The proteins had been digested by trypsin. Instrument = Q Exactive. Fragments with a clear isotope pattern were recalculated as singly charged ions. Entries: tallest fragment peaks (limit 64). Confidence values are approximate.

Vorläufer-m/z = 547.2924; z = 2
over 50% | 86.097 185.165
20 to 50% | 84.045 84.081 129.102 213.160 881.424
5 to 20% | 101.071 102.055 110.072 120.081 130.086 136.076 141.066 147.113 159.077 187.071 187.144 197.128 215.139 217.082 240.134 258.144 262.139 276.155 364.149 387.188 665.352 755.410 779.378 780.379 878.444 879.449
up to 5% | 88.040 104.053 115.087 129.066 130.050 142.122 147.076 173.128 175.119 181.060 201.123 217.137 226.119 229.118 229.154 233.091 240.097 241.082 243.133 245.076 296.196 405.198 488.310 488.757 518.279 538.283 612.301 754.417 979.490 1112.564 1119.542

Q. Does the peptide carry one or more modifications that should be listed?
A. None.

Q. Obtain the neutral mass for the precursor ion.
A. The calculation (m/z − 1.00728) × 2 returns 1092.570 Da.

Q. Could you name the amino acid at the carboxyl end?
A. The residue is lysine (K).

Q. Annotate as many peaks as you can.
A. imm E-H2O = 84.045, imm K-NH3 = 84.081, imm L/I = 86.097, imm D = 88.040, imm E = 102.055, imm F = 120.081, y1-H2O = 129.102, y1-NH3 = 130.086, y1 = 147.113, a2 = 185.165, LT-CO internal = 187.144, LT-H2O internal = 197.128, b2 = 213.160, LT internal = 215.139, TD internal = 217.082, LE internal = 243.133, y2-H2O = 258.144, y2 = 276.155, b3-H2O = 296.196, TDF internal = 364.149, y3-H2O = 387.188, y3 = 405.198, y8-H2O++ = 488.757, y4 = 518.279, p-H2O++ = 538.283, y5 = 665.352, y6 = 780.379, y7 = 881.424

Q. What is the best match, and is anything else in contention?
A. {"VLTDFLEEK": "99%"}

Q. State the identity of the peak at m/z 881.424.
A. The annotation at m/z 881.424 is y7, which stands for the last 7 residues (TDFLEEK), charge 1+.

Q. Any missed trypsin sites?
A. Missed cleavages: none.